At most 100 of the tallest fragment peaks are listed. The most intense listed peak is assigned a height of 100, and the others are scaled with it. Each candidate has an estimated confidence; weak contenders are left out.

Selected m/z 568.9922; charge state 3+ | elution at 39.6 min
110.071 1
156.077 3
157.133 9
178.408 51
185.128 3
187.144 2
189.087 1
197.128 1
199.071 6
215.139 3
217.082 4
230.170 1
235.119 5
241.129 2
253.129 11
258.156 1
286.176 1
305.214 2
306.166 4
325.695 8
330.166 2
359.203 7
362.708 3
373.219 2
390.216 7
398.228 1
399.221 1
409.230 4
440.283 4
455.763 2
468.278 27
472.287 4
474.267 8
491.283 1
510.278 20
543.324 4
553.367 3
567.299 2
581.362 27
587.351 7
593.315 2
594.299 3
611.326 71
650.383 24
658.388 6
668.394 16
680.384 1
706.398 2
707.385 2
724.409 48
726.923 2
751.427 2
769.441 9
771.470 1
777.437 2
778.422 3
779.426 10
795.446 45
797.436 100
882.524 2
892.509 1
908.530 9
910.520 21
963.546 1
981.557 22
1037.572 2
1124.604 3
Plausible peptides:
#1 [TMTpro]-YISELAITTRPH, 0.99
Mods: a TMTpro tag on the N-terminus
Chemical formula: C71[13C]7H126N18[15N]2O22
Matched intensity: 84%
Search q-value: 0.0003
Protein: Ubiquitin carboxyl-terminal hydrolase 9X (USP9X, Q93008)
Position in protein: 1968-1979
Observed mass: 1703.955 Da
Peptide ends: one end was not made by the enzyme
Order taken from the database: none
Assignments:
- 797.436: b4
- 611.326: y5
- 724.409: y6
- 795.446: y7
- 468.278: b1
- 581.362: b2
- 650.383: b3-H2O
- 981.557: b6
- 910.520: b5
- 510.278: y4
- 668.394: b3
- 253.129: y2
- 779.426: b4-H2O
- 157.133: LA-CO internal
- 769.441: a4
- 908.530: y8
- 359.203: TTR internal
- 199.071: SE-H2O internal
- 235.119: y2-H2O
- 217.082: SE internal
- 306.166: y5²⁺
- 440.283: a1
- 409.230: y3
- 472.287: ITTR internal
- 156.077: y1
- 215.139: IT internal
- 778.422: y7-NH3
- 362.708: y6²⁺
- 1124.604: y10
- 185.128: LA internal
- 594.299: y5-NH3
- 553.367: a2
- 726.923: b10²⁺
- 305.214: cleaved tag
- 593.315: y5-H2O
- 706.398: y6-H2O
- 882.524: a5
- 707.385: y6-NH3
- 330.166: ISE internal
- 1037.572: y9
- 187.144: IT-CO internal
- 777.437: y7-H2O
- 110.071: immonium H
- 892.509: b5-H2O
- 963.546: b6-H2O
- 286.176: AIT internal
- 258.156: TR internal
- 189.087: SE-CO internal
- 197.128: IT-H2O internal
- 398.228: y7²⁺

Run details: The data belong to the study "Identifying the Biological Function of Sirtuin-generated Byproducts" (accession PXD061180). The specimen is from Homo sapiens. Sample conditions: strain: HCT116; material: cell lysate; extract: soluble fraction after 48-58 °C heat gradient; multiplexed treatments: water control, O-acetyl-ADP-ribose, ADP-ribose, nicotinamide, NAD, AMP (1 mM each). Enzymatic digestion was performed using trypsin. Data were collected with HCD fragmentation on Orbitrap Fusion Lumos.